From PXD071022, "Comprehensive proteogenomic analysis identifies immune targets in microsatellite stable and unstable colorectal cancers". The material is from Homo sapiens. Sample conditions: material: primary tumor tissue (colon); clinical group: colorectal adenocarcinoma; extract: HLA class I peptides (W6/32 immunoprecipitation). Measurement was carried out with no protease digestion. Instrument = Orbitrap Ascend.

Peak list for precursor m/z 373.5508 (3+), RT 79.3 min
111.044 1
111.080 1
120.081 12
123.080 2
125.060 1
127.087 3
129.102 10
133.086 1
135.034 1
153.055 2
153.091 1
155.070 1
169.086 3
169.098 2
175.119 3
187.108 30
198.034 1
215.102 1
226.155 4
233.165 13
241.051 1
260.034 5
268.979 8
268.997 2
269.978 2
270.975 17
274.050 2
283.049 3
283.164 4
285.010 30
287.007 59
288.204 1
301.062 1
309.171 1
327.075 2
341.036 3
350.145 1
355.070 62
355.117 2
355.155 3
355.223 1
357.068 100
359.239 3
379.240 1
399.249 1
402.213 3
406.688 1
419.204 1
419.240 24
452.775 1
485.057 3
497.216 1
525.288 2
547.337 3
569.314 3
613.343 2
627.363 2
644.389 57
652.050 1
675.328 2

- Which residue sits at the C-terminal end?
  The residue is arginine (R).

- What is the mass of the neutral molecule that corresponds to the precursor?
  1117.631 Da, which is the difference m/z − 1.00728 multiplied by 3.

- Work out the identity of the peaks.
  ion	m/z
imm. F	120.081
y1+	175.119
a2+	187.108
b2+	215.102
y6++	379.240
y3-NH3+	402.213
y3+	419.240
y7++	452.775
y4+	547.337
y5-NH3+	627.363
y5+	644.389

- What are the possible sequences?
  DVFIPKPFR
How sure: near certain
Close rivals: none close

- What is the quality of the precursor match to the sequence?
  The expected m/z is 373.5501, making the error +1.9 ppm.